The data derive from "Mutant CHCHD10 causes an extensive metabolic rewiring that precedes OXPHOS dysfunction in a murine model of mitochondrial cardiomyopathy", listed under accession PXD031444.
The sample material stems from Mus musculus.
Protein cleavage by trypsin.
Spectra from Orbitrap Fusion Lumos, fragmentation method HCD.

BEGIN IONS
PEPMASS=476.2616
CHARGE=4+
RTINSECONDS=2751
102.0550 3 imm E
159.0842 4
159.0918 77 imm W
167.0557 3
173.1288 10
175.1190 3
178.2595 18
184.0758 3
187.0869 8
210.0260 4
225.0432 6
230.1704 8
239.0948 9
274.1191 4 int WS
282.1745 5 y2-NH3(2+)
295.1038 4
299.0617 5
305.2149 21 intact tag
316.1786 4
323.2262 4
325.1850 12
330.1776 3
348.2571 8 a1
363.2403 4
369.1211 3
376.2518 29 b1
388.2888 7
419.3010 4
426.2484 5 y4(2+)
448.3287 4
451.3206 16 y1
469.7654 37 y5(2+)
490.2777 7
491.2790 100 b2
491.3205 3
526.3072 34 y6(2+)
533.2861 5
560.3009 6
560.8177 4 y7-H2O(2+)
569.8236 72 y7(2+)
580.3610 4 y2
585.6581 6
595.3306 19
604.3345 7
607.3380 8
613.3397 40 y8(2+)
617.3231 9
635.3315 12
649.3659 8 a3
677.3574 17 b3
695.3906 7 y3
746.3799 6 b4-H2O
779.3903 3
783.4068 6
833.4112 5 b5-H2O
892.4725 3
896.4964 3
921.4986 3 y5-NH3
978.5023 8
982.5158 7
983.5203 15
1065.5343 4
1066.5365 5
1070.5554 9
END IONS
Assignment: [TMTpro]-ADWSSLSRDEK[TMTpro], probability 0.99
Calculated monoisotopic mass: 1901.0140 Da | Cleavages seen: 10 of 10 | Organism: Mus musculus